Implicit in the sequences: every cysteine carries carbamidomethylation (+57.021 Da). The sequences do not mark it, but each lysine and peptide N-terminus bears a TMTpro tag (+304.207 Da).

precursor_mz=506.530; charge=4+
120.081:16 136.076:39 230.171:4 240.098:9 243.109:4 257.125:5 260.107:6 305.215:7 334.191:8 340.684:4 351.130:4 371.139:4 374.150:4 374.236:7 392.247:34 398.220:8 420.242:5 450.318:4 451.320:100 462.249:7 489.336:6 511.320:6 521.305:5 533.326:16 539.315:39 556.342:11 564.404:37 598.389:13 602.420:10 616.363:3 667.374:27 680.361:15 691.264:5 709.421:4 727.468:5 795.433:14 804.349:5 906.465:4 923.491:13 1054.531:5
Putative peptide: SFQQQMQNYLK
Match confidence: confident
Modified residues: only the fixed ones
Monoisotopic mass: 2022.0854 Da
Bond coverage: 9 of 10
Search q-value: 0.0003
Organism: Mus musculus
Order not shown by the fragments: Q7-N8
Explained peaks: [(451.320, "y1"), (564.404, "y2"), (727.468, "y3"), (392.247, "b1"), (539.315, "b2"), (667.374, "b3"), (795.433, "b4"), (923.491, "b5"), (1054.531, "b6"), (521.305, "b2-H2O"), (906.465, "b5-NH3"), (511.320, "a2"), (243.109, "internal QN"), (257.125, "internal QQ"), (260.107, "internal QM"), (374.150, "internal MQN"), (120.081, "imm. F"), (136.076, "imm. Y"), (305.215, "tag ion")]

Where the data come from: Source organism: Mus musculus. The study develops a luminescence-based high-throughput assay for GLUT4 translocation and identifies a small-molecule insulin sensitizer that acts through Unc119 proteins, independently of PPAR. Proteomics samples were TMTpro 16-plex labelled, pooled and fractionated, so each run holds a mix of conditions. Sample conditions: multiplex: pooled TMTpro-16plex channels of mixed experimental conditions. Proteins were proteolysed with trypsin. Instrument: Orbitrap Eclipse (fragmentation by HCD).